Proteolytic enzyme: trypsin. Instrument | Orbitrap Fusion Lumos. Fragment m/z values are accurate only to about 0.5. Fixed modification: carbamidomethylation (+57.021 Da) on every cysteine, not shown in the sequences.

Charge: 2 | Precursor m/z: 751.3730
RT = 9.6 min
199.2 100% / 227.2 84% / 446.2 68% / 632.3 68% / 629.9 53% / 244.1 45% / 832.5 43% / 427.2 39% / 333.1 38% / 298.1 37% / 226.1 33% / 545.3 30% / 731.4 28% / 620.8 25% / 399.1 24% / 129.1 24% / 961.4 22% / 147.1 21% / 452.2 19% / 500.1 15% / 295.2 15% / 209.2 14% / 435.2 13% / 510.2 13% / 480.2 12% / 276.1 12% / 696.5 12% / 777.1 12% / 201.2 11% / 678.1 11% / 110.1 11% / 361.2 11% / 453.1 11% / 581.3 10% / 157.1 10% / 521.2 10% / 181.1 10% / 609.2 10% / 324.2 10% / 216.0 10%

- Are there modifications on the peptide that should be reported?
  No, there is none to report.

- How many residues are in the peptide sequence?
  Peptide length = 14 residues.

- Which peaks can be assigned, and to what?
    147.1 y(1)
  276.1 y(2)
  333.1 y(3)
  446.2 y(4)
  545.3 y(5)
  632.3 y(6)
  731.4 y(7)
  832.5 y(8)
  961.4 y(9)
  581.3 y(11) 2+
  629.9 y(12) 2+
  244.1 b(2)
  129.1 y(1)-H2O
  620.8 y(12)-H2O 2+
  226.1 b(2)-H2O
  324.2 b(3)-NH3
  452.2 b(4)-H2O
  216.0 a(2)

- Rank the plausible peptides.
  ENPEAETVSVLGEK (very strong, 99%)

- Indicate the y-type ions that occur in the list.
  y1, y2, y3, y4, y5, y6, y7, y8, y9, y11 and y12.

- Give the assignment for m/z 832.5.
  At m/z 832.5 the ion is y(8), which denotes the last 8 residues (TVSVLGEK), charge 1+.